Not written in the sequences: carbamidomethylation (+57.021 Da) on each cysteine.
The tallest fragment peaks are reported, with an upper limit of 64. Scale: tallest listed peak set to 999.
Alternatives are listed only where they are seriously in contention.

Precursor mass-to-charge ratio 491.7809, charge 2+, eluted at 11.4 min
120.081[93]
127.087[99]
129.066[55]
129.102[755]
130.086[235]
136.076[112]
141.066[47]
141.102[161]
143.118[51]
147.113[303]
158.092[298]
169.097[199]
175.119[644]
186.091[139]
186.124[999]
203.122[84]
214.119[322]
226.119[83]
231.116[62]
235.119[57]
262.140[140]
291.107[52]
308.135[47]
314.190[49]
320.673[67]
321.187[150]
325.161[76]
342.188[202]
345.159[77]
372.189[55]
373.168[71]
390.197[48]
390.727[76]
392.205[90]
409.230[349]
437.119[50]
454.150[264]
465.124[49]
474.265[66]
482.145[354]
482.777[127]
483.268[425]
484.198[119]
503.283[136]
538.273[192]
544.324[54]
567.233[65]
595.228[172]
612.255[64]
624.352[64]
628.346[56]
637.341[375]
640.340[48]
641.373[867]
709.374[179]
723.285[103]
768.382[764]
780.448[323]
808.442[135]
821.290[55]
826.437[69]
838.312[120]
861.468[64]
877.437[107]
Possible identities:
1. NARPGVGGVR: 0.99
Modifications: none
Chemical formula: C40H71N17O12
Theoretical neutral mass: 981.5468 Da
Explained intensity: 34%
Cleavages seen: 4 of 9
Source protein: Polymerase delta-interacting protein 3 (POLDIP3, Q9BY77)
Position in protein: 22-31
Taxon: Homo sapiens
Neutral mass: 981.547 Da
Matched peaks: 158.092 -> a2, 175.119 -> y1, 214.119 -> internal GVG, 314.190 -> a3, 321.187 -> y7^2+, 325.161 -> b3-NH3, 342.188 -> b3, 390.727 -> y8-NH3^2+, 482.777 -> precursor-H2O^2+, 483.268 -> precursor-NH3^2+, 544.324 -> y6, 624.352 -> y7-NH3, 641.373 -> y7, 709.374 -> b8, 780.448 -> y8-NH3, 808.442 -> b9

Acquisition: organism=Homo sapiens. Digestion was done with trypsin. Tandem mass spectra were obtained on Orbitrap Exploris 480 by means of HCD fragmentation.